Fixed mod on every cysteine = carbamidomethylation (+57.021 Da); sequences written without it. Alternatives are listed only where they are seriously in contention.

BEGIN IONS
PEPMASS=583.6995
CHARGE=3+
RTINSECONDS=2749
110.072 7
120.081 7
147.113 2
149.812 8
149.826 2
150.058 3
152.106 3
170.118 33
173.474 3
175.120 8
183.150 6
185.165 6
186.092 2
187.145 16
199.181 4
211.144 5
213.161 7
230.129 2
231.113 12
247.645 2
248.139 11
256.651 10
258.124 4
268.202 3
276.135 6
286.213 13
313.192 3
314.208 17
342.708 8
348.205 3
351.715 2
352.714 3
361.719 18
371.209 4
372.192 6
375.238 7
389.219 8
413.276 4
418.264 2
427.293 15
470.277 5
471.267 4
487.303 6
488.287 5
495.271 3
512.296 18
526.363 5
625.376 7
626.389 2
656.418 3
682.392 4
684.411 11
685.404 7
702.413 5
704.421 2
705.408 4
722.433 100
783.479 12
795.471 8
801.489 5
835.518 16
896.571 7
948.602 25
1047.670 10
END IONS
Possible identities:
1) QFLVK[hydroxyisobutyryl]VLIPLHTVR - very likely
Elemental formula: C84H141N21O19; Theoretical neutral mass: 1748.0713 Da; Precursor error: +3.1 ppm; Matched intensity: 78%; From protein: Serine/threonine-protein phosphatase 2A 56 kDa regulatory subunit epsilon isoform (Ppp2r5e, Q61151); Location: 262-275; Observed mass: 1748.077 Da; Order not fixed by the main ion series: Q1-F2, T12-V13
What each peak is: 722.43 is y6 | 948.60 is y8 | 361.72 is y6++ | 512.30 is y4 | 314.21 is int(VK[hydroxyisobutyryl]) | 835.52 is y7 | 427.29 is int(LVK[hydroxyisobutyryl]) | 286.21 is int(VK[hydroxyisobutyryl]-CO) | 783.48 is b6-H2O | 248.14 is a2 | 684.41 is b5-H2O | 1047.67 is y9 | 256.65 is y4++ | 342.71 is b5-H2O++ | 389.22 is b3 | 175.12 is y1 | 625.38 is y5 | 120.08 is imm(F) | 213.16 is int(LV) | 896.57 is b7-H2O | 110.07 is imm(H) | 375.24 is y3 | 372.19 is b3-NH3 | 183.15 is int(IP-CO) | 276.14 is b2 | 185.17 is int(LV-CO) | 702.41 is b5 | 488.29 is b4 | 801.49 is b6 | 526.36 is int(LVK[hydroxyisobutyryl]V) | 470.28 is b4-H2O | 211.14 is int(IP) | 258.12 is b2-H2O | 705.41 is y6-NH3 | 413.28 is int(VK[hydroxyisobutyryl]V) | 471.27 is b4-NH3 | 371.21 is b3-H2O | 313.19 is y5++ | 495.27 is y4-NH3 | 352.71 is y6-H2O++ | 348.21 is int(PLH) | 704.42 is y6-H2O | 351.72 is b5++ | 418.26 is y7++ | 247.65 is y4-H2O++

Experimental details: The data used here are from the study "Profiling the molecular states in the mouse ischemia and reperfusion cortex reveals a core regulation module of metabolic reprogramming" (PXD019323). The origin of the sample is Mus musculus. The digestion used trypsin. Data were collected with HCD fragmentation on Q Exactive Plus.